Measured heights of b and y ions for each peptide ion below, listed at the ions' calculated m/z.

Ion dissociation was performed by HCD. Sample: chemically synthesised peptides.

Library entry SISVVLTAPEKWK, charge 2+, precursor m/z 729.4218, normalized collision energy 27
147.11	10	y1
201.12	30	b2
288.16	25	b3
333.19	10	y2
387.22	30	b4
461.29	10	y3
486.29	30	b5
536.31	15	y9(2+)
585.85	15	y10(2+)
629.36	70	y11(2+)
687.38	55	y5
758.42	50	y6
859.47	90	y7
972.55	100	y8
1071.62	70	y9
1170.69	10	y10
1257.72	30	y11

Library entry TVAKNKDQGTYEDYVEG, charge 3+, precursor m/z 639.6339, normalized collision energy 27
201.12	30	b2
205.08	25	y2
272.16	6	b3
304.15	5	y3
400.26	2	b4
514.30	3	b5
522.28	1	b10(2+)
603.81	4	b11(2+)
642.39	2	b6
668.33	10	b12(2+)
725.84	100	b13(2+)
807.38	65	b14(2+)
856.91	25	b15(2+)
885.48	3	b8
1043.55	3	b10

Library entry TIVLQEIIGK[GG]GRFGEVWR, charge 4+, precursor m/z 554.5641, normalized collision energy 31
175.12	5	y1
215.14	32	b2
314.21	8	b3
416.89	1	y9(3+)
427.29	2	b4
435.90	3	y10(3+)
460.27	2	y3
473.59	7	y11(3+)
503.76	9	y8(2+)
511.29	1	y12(3+)
555.35	8	b5
596.99	9	y14(3+)
624.83	9	y9(2+)
634.68	8	y15(3+)
653.34	100	y10(2+)
667.71	7	y16(3+)
684.39	9	b6
709.89	96	y11(2+)
766.43	36	y12(2+)
793.40	1	y6
797.48	2	b7
830.95	56	y13(2+)
894.98	41	y14(2+)
951.52	5	y15(2+)

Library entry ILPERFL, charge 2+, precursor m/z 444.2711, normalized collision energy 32
227.18	7	b2
331.19	40	y5(2+)
435.27	7	y3
564.31	19	y4
661.37	100	y5
774.45	3	y6

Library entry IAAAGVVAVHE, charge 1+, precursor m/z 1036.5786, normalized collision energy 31
185.13	3	b2
256.17	8	b3
285.12	100	y2
327.20	18	b4
384.22	11	b5
455.22	47	y4
483.29	51	b6
554.29	30	y5
582.36	44	b7
653.40	64	b8
710.38	11	y7
752.47	24	b9
781.42	10	y8
852.46	8	y9
889.53	29	b10
923.49	3	y10

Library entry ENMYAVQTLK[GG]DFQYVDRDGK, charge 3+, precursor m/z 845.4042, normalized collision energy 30
147.11	2	y1
204.13	13	y2
244.09	68	b2
319.16	3	y3
375.13	27	b3
426.71	3	y7(2+)
475.26	15	y4
538.20	4	b4
564.28	4	y9(2+)
590.29	14	y5
609.23	5	b5
621.79	4	y10(2+)
689.36	14	y6
708.30	3	b6
742.86	18	y11(2+)
799.40	16	y12(2+)
849.93	47	y13(2+)
852.42	27	y7
913.96	45	y14(2+)
963.49	73	y15(2+)
980.48	10	y8
999.01	100	y16(2+)
1080.54	59	y17(2+)
1127.55	20	y9
1146.06	20	y18(2+)
1203.08	3	y19(2+)
1242.57	24	y10
1484.71	10	y11
1597.80	3	y12
1698.84	4	y13

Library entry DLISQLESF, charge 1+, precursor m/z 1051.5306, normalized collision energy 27
166.09	5	y1
229.12	67	b2
253.12	15	y2
342.20	97	b3
382.16	7	y3
429.23	31	b4
495.24	14	y4
557.29	67	b5
623.30	14	y5
670.38	100	b6
710.34	18	y6
799.42	29	b7
823.42	4	y7
886.45	15	b8

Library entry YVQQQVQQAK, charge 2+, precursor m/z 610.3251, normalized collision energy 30
147.11	37	y1
218.15	27	y2
263.14	61	b2
346.21	35	y3
391.20	31	b3
474.27	55	y4
479.26	24	y8(2+)
519.26	6	b4
528.79	8	y9(2+)
573.34	63	y5
647.31	10	b5
701.39	53	y6
746.38	8	b6
829.45	80	y7
874.44	4	b7
957.51	100	y8
1056.58	10	y9

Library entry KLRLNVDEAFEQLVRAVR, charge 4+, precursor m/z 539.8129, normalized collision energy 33
175.12	19	y1
242.19	1	b2
251.17	1	y4(2+)
300.70	4	y5(2+)
313.21	8	b5(2+)
345.22	4	y3
357.24	5	y6(2+)
362.75	16	b6(2+)
373.22	9	y9(3+)
396.90	2	y10(3+)
420.26	45	b7(2+)
421.27	35	y7(2+)
484.78	18	b8(2+)
485.79	52	y8(2+)
511.28	5	y13(3+)
520.30	14	b9(2+)
559.33	100	y9(2+)
593.83	4	b10(2+)
594.85	84	y10(2+)
625.41	8	b5
639.02	15	y16(3+)
658.35	2	b11(2+)
659.37	62	y11(2+)
676.72	65	y17(3+)
716.88	53	y12(2+)
722.38	4	b12(2+)
724.48	2	b6
766.41	5	y13(2+)
839.51	4	b7
968.55	1	b8
1039.59	1	b9

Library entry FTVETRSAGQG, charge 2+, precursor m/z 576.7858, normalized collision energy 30
204.10	4	y2
249.12	55	b2
261.12	9	y3
348.19	2	b3
452.73	4	y9(2+)
475.24	2	b9(2+)
477.23	4	b4
503.25	3	y10(2+)
575.29	8	y6
676.34	39	y7
734.38	4	b6
805.38	74	y8
821.42	4	b7
892.45	20	b8
904.45	100	y9
949.47	11	b9
1005.50	26	y10

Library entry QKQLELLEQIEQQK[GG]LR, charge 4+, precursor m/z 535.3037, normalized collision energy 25
175.12	15	y1
257.16	2	b2
265.67	2	y3(2+)
288.20	25	y2
314.18	16	b5(2+)
329.70	3	y4(2+)
370.72	23	b6(2+)
385.22	12	b3
386.22	4	y8(3+)
393.73	11	y5(2+)
427.26	15	b7(2+)
429.23	5	y9(3+)
458.25	11	y6(2+)
466.93	21	y10(3+)
491.78	11	b8(2+)
498.30	8	b4
504.62	12	y11(3+)
514.80	26	y7(2+)
530.34	35	y3
555.81	23	b9(2+)
578.83	36	y8(2+)
585.33	2	y13(3+)
612.35	11	b10(2+)
627.35	33	b5
643.35	100	y9(2+)
658.40	38	y4
670.72	3	y15(3+)
676.87	6	b11(2+)
699.89	87	y10(2+)
740.43	33	b6
740.90	2	b12(2+)
756.43	44	y11(2+)
786.46	37	y5
820.95	4	y12(2+)
853.51	4	b7
915.50	34	y6
982.56	4	b8
1028.58	12	y7
1110.62	2	b9
1156.64	3	y8

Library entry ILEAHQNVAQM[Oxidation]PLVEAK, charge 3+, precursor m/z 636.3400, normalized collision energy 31
147.11	9	y1
218.15	26	y2
227.18	27	b2
328.70	12	y6(2+)
347.19	21	y3
356.22	3	b3
402.22	4	y7(2+)
403.71	16	b7(2+)
427.26	1	b4
446.26	20	y4
453.25	14	b8(2+)
466.25	3	y8(2+)
488.76	5	b9(2+)
552.79	4	b10(2+)
559.34	8	y5
564.31	6	b5
626.31	7	b11(2+)
656.40	100	y6
692.37	11	b6
740.88	4	y13(2+)
776.40	3	y14(2+)
803.43	21	y7
806.42	34	b7
840.92	8	y15(2+)
897.46	6	y16(2+)
905.48	23	b8
931.49	13	y8
976.52	23	b9
1002.53	11	y9
1101.60	2	y10
1104.58	9	b10
1215.64	2	y11
1251.61	3	b11
1343.70	2	y12

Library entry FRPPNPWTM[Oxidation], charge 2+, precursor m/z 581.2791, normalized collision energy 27
166.05	47	y1
267.10	79	y2
304.18	43	b2
306.67	2	b5(2+)
355.19	12	b6(2+)
448.23	11	b7(2+)
453.18	5	y3
498.28	2	b4
498.76	24	b8(2+)
507.74	6	y8(2+)
550.23	46	y4
612.33	100	b5
664.28	2	y5
709.38	6	b6
761.33	1	y6
858.38	48	y7
895.46	74	b7
996.51	31	b8
1014.48	10	y8